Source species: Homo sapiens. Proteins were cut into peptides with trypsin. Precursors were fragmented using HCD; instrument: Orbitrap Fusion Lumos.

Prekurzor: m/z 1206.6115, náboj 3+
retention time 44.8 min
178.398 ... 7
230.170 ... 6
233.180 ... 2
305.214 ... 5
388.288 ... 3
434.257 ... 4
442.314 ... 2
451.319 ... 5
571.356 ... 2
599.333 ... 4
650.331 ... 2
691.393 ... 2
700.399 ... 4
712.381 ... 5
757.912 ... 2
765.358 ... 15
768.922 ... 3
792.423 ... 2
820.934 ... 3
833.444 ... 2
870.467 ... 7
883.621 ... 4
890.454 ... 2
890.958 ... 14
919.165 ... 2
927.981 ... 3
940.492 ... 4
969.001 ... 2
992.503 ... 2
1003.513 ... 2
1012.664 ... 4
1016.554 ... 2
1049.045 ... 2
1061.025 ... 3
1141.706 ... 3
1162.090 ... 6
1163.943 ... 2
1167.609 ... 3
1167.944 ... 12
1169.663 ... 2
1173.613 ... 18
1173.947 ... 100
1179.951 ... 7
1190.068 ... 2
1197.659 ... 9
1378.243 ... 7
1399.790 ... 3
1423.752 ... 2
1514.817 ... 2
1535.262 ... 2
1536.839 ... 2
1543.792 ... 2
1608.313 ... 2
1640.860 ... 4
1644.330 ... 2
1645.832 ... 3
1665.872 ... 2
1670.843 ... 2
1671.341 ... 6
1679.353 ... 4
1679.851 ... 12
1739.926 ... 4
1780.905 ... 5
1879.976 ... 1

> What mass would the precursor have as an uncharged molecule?
A neutral mass of 3616.813 Da follows from (m/z − 1.00728) × 3.

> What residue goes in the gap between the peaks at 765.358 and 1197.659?
Observed 432.301, residue mass 432.302, matched to lysine (K) with a TMTpro tag.

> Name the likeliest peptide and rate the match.
(+304.21)-ESEDK(+304.21)PEIEDVGS(+79.97)DEEEEK(+304.21)K(+304.21) - firm, 99%

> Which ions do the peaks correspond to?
[(1173.947, "parent-H3PO4 3+"), (765.358, "b4"), (890.958, "b10 2+"), (1197.659, "b5"), (870.467, "y10-H3PO4 2+"), (1378.243, "y16-H3PO4 2+"), (1162.090, "y15-H3PO4 2+"), (712.381, "b7 2+"), (1780.905, "b10"), (451.319, "y1"), (305.214, "tag ion"), (434.257, "b1"), (700.399, "y6 2+"), (599.333, "b5 2+"), (1640.860, "y9-H3PO4"), (1739.926, "y10-H3PO4"), (940.492, "b11 2+"), (883.621, "y2"), (1012.664, "y3"), (1399.790, "y6"), (1061.025, "b14-H3PO4 2+"), (927.981, "y11-H3PO4 2+"), (820.934, "y9-H3PO4 2+"), (768.922, "b8 2+"), (1141.706, "y4"), (1423.752, "b7"), (833.444, "b9 2+"), (650.331, "b3"), (1536.839, "b8"), (1169.663, "a5"), (1665.872, "b9"), (757.912, "y7 2+"), (1543.792, "y19-H3PO4 2+"), (1535.262, "b19-H3PO4 2+"), (571.356, "y4 2+"), (969.001, "b12 2+"), (992.503, "y12-H3PO4 2+"), (1003.513, "b13-H3PO4 2+"), (442.314, "y2 2+"), (691.393, "y6-H2O 2+"), (1190.068, "b16-H3PO4 2+"), (1049.045, "y13-H3PO4 2+"), (792.423, "y8-H3PO4 2+"), (1514.817, "y7"), (1879.976, "b11")]

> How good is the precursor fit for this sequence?
The deviation from the calculated m/z of 1206.6082 is +2.8 ppm.

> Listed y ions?
y1, y2, y3, y4, y6 and y7.

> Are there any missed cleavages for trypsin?
1, on the C-terminal side of K19.

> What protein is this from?
Heat shock protein HSP 90-alpha (HSP90AA1, P07900), residues 251 to 270.